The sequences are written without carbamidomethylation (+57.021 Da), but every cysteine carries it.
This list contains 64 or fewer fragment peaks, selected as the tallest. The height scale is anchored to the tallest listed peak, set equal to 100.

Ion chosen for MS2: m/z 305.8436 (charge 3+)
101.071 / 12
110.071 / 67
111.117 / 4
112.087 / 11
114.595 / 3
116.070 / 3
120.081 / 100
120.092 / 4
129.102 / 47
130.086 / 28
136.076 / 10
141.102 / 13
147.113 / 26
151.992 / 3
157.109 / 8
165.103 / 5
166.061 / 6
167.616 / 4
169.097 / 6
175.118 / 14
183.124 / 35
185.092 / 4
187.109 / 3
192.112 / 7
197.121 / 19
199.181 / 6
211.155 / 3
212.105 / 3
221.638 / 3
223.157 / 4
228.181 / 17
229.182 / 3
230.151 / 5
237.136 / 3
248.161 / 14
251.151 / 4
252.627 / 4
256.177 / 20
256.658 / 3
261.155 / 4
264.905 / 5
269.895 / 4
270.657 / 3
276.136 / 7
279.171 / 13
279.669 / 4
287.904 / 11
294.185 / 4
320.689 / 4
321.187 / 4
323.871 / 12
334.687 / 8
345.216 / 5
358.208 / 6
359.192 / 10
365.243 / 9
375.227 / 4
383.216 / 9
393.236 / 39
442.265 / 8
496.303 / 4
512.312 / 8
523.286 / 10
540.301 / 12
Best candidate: RVHFQTK [high, 99%]
Elemental formula: C41H66N14O10
Theoretical neutral mass: 914.5086 Da
Precursor error: +0.4 ppm
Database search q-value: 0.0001
Source protein: Peroxisomal multifunctional enzyme type 2 (101745499, A0A8R2AN00)
Species: Bombyx mori
Neutral mass: 914.509 Da
Assignments: y1 at 147.113, y2 at 248.161, y4 at 523.286, b2 at 256.177, b3 at 393.236, b3 2+ at 197.121, b4 at 540.301, b4 2+ at 270.657, b5 2+ at 334.687, y1-H2O at 129.102, y1-NH3 at 130.086, y2-H2O at 230.151, y2-NH3 2+ at 116.070, y3-H2O at 358.208, y3-NH3 at 359.192, b2-NH3 2+ at 120.081, b3-H2O at 375.227, a2 at 228.181, a3 at 365.243, a4 at 512.312, internal VH at 237.136, internal FQ at 276.136, imm. Q at 101.071, imm. H at 110.071, imm. R-NH3 at 112.087

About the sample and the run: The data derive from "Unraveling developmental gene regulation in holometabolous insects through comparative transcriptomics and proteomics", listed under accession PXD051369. The material is from Bombyx mori. Experimental condition: material: whole animal; time: egg, freshly laid (white); stage: egg. For digestion, trypsin was used. The peptide ions were fragmented by HCD; the mass spectrometer was Orbitrap Exploris 480.